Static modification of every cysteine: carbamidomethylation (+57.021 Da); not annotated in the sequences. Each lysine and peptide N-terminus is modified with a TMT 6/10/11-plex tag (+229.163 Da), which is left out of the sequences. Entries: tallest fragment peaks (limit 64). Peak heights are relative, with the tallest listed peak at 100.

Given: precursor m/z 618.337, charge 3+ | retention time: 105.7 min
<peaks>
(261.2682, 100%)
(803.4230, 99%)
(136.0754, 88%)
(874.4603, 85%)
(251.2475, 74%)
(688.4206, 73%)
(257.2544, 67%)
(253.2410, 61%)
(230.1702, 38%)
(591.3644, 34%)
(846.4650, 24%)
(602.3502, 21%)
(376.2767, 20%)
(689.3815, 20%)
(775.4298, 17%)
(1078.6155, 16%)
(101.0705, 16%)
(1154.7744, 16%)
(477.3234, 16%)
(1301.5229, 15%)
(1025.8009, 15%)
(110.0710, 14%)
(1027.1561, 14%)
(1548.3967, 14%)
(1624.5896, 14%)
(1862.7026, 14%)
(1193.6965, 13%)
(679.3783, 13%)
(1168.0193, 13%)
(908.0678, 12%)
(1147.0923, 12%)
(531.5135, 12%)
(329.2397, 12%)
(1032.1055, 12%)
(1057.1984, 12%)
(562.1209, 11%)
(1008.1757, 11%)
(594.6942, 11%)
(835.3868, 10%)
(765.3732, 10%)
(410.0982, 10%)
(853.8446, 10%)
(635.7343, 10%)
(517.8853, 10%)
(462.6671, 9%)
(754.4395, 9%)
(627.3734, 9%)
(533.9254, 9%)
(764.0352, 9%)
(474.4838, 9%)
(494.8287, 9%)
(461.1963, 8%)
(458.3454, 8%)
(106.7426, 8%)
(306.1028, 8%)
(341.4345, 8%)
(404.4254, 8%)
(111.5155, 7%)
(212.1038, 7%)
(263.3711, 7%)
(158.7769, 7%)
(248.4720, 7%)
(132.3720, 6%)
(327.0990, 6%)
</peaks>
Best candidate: VWSSNAYQPNTK, probability 0.99
Molecular formula: C78[13C]8H131N19[15N]2O24 | Calculated mass: 1851.9885 Da | Intensity explained: 42% | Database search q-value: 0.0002 | Protein match: Uncharacterized protein (MGAL_10B009204, A0A8B6ENC1) | Location: 369-380 | Taxon: Mytilus galloprovincialis | Observed mass: 1851.989 Da | Order taken from the database: W2-S3, Y7-Q8
Peak annotations:
* 101.07 = immonium Q
* 136.08 = immonium Y
* 230.17 = whole tag
* 329.24 = b1
* 376.28 = y1
* 477.32 = y2
* 591.36 = y3
* 602.35 = b3
* 688.42 = y4
* 689.38 = b4
* 775.43 = a5
* 803.42 = b5
* 846.47 = a6
* 874.46 = b6

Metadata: Taxon: Mytilus galloprovincialis. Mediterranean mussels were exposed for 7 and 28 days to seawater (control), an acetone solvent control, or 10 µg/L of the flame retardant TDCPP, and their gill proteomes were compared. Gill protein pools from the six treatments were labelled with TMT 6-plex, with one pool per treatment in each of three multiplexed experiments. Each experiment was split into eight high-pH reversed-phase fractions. Experimental condition: run type: fraction series; material: gills; mixed conditions: control, solvent control (acetone) and TDCPP 10 µg/L at 7 and 28 days; extract: high pH reversed-phase peptide fraction; fraction: fraction 7. The digestion used trypsin. Recorded on LTQ Orbitrap Elite.